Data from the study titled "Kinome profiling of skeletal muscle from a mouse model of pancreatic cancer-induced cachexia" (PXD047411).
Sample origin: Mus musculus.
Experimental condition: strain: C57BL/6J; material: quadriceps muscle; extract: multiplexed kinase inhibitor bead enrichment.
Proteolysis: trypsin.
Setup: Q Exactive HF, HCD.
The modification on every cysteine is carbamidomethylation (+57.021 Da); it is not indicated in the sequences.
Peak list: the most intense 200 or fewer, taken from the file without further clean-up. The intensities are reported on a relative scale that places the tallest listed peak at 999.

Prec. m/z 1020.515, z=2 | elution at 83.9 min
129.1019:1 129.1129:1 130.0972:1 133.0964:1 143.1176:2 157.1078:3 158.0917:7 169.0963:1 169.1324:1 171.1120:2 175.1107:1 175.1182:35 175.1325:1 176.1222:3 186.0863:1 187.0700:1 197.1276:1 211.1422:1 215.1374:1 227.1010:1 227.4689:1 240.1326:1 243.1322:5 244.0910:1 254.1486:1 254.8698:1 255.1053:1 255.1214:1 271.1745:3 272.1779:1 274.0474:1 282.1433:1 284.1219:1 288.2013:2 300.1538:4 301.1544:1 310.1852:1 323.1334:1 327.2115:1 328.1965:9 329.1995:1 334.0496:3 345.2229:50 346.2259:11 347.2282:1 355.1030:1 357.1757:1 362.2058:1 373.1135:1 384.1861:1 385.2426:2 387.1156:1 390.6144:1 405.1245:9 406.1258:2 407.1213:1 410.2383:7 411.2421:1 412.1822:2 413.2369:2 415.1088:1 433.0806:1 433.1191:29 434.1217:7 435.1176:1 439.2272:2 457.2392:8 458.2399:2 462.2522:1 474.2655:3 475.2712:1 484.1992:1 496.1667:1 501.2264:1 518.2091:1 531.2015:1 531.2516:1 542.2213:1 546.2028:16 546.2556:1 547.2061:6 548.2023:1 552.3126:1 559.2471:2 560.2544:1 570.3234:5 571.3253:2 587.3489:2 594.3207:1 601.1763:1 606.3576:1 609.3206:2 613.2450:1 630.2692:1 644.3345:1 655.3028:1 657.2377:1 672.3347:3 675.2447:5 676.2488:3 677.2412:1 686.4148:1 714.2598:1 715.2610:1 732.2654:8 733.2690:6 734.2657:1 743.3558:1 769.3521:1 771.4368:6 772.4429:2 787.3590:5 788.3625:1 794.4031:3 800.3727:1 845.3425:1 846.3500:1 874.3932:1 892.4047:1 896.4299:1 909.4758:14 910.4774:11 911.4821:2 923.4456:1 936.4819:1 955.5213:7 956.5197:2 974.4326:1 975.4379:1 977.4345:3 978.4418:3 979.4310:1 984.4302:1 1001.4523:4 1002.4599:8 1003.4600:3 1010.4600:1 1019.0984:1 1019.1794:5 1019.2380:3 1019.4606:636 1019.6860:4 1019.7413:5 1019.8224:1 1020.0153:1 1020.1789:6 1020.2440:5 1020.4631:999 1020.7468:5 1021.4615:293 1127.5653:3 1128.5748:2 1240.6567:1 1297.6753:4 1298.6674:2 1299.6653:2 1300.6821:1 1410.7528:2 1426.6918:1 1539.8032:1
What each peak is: 169.0963 b2-H2O, 240.1326 b3-H2O, 362.2058 y3, 484.1992 b5-NH3, 501.2264 b5, 613.2450 b6-NH3, 630.2692 b6, 743.3558 b7, 771.4368 y7, 772.4429 y7 13C, 800.3727 b8, 896.4299 b9-NH3, 955.5213 y9, 956.5197 y9 13C, 1127.5653 y11, 1128.5748 y11 13C, 1240.6567 y12, 1297.6753 y13, 1298.6674 y13 13C, 1299.6653 y13 13C2, 1410.7528 y14, 1539.8032 y15
Plausible peptides:
* VSAENEIGIGDPSPPSKPVF (confidence 90%)
Modified residues: none; Chemical formula: C91H142N22O31; Calculated mass: 2039.0211 Da; Backbone bonds with an ion: 8 of 19; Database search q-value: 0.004; Precursor neutral mass: 2039.015 Da; Specificity: one end was not made by the enzyme; Stretches of unproven order: V1-N5, G10-D11, P12-S13, P14-K17, P18-F20